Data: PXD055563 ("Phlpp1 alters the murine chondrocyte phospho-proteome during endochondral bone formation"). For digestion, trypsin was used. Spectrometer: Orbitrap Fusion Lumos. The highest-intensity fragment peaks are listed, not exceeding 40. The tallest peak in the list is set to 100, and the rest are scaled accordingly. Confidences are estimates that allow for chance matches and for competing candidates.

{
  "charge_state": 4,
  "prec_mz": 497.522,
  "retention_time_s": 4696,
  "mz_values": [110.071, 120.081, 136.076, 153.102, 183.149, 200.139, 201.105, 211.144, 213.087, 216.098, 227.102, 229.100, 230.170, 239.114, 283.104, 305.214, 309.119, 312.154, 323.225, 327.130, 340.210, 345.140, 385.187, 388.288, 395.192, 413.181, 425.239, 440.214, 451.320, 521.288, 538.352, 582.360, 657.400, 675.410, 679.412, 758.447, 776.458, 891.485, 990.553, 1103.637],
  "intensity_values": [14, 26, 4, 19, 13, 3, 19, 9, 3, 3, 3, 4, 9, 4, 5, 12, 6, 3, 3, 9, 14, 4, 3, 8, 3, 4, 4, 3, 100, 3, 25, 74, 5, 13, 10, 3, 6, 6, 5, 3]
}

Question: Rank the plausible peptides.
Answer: ETNLESLPLVDTHSK[+304.2071]
P(correct): 99%

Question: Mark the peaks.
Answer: 110.071 H immonium; 183.149 int(LP-CO); 211.144 int(LP); 213.087 b2-H2O; 216.098 int(TN); 239.114 int(TH); 305.214 cleaved tag; 327.130 b3-H2O; 345.140 b3; 425.239 int(PLVD); 440.214 b4-H2O; 451.320 y1; 538.352 y2; 657.400 y3-H2O; 675.410 y3; 758.447 y4-H2O; 776.458 y4; 891.485 y5; 990.553 y6; 1103.637 y7

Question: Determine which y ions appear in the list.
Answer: y1, y2, y3, y4, y5, y6 and y7.